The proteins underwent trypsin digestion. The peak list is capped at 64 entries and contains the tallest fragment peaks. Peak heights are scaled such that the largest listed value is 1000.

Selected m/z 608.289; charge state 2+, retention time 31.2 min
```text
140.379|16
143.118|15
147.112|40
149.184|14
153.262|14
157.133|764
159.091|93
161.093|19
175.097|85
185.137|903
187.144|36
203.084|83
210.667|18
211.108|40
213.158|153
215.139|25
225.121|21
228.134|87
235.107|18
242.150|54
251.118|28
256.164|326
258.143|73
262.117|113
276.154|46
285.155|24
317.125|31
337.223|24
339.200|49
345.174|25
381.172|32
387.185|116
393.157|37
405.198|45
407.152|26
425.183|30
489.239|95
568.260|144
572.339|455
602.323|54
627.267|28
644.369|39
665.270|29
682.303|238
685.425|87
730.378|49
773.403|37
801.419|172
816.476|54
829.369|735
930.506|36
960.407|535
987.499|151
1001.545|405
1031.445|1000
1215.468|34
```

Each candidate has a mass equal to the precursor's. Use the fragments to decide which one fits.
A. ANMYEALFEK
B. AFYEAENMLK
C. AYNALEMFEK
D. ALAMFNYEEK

Answer: D (ALAMFNYEEK).

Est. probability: 0.99
Interpreted peaks: 147.112: y(1); 157.133: a(2); 203.084: AM internal; 256.164: b(3); 258.143: y(2)-H2O; 262.117: FN internal; 276.154: y(2); 387.185: y(3)-H2O; 393.157: MFN internal; 405.198: y(3); 407.152: NYE internal; 425.183: FNY internal; 568.260: y(4); 665.270: y(5)-NH3; 682.303: y(5); 829.369: y(6); 960.407: y(7); 1031.445: y(8)